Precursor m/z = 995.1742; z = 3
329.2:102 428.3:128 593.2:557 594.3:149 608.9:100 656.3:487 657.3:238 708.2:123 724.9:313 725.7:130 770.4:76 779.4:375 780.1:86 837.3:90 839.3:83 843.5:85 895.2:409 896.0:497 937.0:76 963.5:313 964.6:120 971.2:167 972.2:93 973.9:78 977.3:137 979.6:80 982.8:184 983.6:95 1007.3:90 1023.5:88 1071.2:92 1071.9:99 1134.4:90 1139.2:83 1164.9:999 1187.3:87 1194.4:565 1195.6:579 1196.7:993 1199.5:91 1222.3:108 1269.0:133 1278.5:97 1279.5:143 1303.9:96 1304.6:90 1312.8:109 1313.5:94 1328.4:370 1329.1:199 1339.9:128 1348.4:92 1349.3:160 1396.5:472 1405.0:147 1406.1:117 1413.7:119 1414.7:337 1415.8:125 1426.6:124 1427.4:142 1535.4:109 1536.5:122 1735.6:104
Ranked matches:
- [TMT6plex]-VVLDGEEVQIDILDTAGQEDYAAIR plus a sodium ion in place of a proton (+21.982 Da), site not determined (40%)
Precursor neutral mass: 2982.501 Da
Fragment matches: b1 at 329.2 | b2 at 428.3 | y5 at 593.2 | y5 M+1 at 594.3 | b4 at 656.3 | b4 M+1 at 657.3 | y6 at 708.2 | b11^2 at 724.9 | y7 at 837.3 | b14^2 at 896.0 | b15-H2O^2 at 937.0 | b7 at 971.2 | b7 M+1 at 972.2 | y18^2 at 1007.3 | y19^2 at 1071.9 | y21^2 at 1164.9 | y11 at 1194.4 | y22^2 at 1222.3 | y23^2 at 1278.5 | b22-H2O^2 at 1303.9 | y24^2 at 1328.4 | b23^2 at 1348.4 | b24^2 at 1405.0

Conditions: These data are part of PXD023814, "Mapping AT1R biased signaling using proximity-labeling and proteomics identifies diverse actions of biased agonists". Taxonomy: Homo sapiens. Sample conditions: material: cells (streptavidin-enriched proximity-labeled proteins); genotype: doxycycline-inducible AT1R-APEX overexpression; extract: biotin-streptavidin enrichment; method: TMT multiplexed labeling, Orbitrap. Proteins were cut into peptides with trypsin. These are CID spectra. MS2 resolution: low (0.5 m/z tolerance).